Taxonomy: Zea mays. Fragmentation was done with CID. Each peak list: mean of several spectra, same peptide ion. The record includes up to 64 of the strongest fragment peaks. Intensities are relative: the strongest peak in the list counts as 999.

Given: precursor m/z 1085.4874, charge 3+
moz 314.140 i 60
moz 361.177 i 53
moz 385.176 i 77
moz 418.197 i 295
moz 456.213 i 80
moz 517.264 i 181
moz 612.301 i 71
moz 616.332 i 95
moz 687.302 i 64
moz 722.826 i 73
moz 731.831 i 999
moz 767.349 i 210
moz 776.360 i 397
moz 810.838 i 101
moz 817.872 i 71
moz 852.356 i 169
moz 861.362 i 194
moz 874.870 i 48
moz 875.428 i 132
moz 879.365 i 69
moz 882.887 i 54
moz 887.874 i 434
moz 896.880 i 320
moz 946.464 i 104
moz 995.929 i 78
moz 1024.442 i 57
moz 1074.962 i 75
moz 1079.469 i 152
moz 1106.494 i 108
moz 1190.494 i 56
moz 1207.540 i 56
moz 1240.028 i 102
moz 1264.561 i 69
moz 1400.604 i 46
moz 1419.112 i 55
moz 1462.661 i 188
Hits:
- NAQAAGVTAHYYEDETAPTGTC(+57.02)AVC(+57.02)VVGGER (confidence 0.99)
Mods: carbamidomethylation on C22 and carbamidomethylation on C25
Calculated monoisotopic mass: 3253.4404 Da
Bond coverage: 17 of 30
Residues the ladder does not order: N1-Q3, G6-V7, T8-E15, P18-T19, G29-R31
Assigned peaks:
731.831: y14^2
887.874: b17-H2O^2
776.360: y7
896.880: b17^2
418.197: y4
767.349: y15^2
861.362: b16^2
1462.661: y14
517.264: y5
852.356: b16-H2O^2
1079.469: parent-H2O^3
875.428: y8
1106.494: y10
946.464: y9
1240.028: b24^2
810.838: b15^2
616.332: y6
456.213: b5
995.929: b19^2
385.176: b4
1074.962: b21^2
722.826: y14-H2O^2
612.301: b7
817.872: y16^2
1264.561: y12
314.140: b3
1024.442: b20^2
1207.540: y11
1190.494: b23^2
1419.112: b27^2
361.177: y3